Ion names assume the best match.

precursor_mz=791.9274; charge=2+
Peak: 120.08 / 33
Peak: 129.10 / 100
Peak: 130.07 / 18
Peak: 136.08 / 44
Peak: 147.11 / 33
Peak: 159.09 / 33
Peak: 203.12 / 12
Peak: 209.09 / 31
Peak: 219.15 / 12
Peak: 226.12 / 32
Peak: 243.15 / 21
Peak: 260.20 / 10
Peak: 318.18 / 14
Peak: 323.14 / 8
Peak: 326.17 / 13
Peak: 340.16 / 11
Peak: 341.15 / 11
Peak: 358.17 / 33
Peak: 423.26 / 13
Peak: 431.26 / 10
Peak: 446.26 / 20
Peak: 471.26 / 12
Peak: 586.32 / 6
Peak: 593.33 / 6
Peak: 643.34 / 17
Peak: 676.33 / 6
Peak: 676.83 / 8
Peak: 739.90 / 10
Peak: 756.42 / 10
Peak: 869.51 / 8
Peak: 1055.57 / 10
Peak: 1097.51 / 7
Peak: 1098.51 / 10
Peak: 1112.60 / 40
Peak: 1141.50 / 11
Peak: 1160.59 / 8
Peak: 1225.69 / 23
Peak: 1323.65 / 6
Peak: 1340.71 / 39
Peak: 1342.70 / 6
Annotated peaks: 147.11 [y1]; 260.20 [y2]; 423.26 [y3]; 586.32 [y4]; 643.34 [y5]; 756.42 [y6]; 869.51 [y7]; 1055.57 [y9]; 1112.60 [y10]; 1225.69 [y11]; 1340.71 [y12]; 243.15 [b2]; 358.17 [b3]; 471.26 [b4]; 1160.59 [b11]; 1323.65 [b12]; 129.10 [y1-H2O]; 226.12 [b2-NH3]; 340.16 [b3-H2O]; 341.15 [b3-NH3]; 136.08 [Y immonium]
Assignment: NKDLGGELLGYYIK (confident, 99%)
Modified residues: none
Error: -0.0 ppm
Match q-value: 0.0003
Taxon: Plasmodium falciparum
Neutral mass: 1581.840 Da
Stretches of unproven order: N1-K2, G6-E7

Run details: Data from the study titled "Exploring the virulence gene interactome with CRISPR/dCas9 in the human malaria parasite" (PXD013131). This sample is of Plasmodium falciparum 3D7 origin. The proteins underwent trypsin digestion. Instrument: Q Exactive HF-X; fragmentation: HCD.